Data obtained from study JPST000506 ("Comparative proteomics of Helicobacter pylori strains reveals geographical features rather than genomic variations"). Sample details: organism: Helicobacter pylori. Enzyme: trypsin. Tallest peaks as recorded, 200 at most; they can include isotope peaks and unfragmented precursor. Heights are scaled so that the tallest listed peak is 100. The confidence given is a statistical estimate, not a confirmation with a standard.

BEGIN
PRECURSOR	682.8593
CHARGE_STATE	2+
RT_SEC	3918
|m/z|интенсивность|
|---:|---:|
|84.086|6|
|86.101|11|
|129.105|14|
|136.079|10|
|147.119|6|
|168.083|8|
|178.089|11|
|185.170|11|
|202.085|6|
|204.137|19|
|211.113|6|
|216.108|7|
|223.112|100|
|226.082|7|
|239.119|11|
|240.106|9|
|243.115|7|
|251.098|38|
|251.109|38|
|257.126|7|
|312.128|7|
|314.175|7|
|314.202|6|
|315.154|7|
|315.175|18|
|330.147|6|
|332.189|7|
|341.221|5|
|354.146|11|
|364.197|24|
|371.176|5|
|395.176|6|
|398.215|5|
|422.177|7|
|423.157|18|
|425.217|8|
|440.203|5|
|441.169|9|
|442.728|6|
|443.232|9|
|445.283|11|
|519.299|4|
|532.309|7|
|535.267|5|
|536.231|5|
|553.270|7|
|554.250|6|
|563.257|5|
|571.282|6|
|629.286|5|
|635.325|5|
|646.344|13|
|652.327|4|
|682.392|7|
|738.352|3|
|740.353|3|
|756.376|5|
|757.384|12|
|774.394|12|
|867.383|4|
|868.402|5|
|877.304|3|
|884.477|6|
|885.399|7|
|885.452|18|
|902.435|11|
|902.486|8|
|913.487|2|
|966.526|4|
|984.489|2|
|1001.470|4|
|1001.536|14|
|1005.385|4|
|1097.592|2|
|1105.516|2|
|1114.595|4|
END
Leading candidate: SYLVQQNSIQGK 99%
Modifications: none; Molecular formula: C59H97N17O20; Theoretical neutral mass: 1363.7096 Da; Precursor mass error: -4.1 ppm; Share of listed intensity explained: 40%; Backbone bonds with an ion: 8 of 11; From protein: Sensor histidine kinase FlgS (flgS, O25026); Precursor neutral mass: 1363.704 Da; Order not fixed by the main ion series: S1-Y2, G11-K12
Matched peaks:
223.112: a2
251.098: b2
204.137: y2
885.452: y8-NH3
1001.536: y9
646.344: y6
757.384: y7-NH3
445.283: y4
902.435: b8-H2O
136.079: Imm-Y
443.232: y8-NH3^2
902.486: y8
332.189: y3
532.309: y5
442.728: y8-H2O^2
341.221: LVQ internal
1097.592: y10-NH3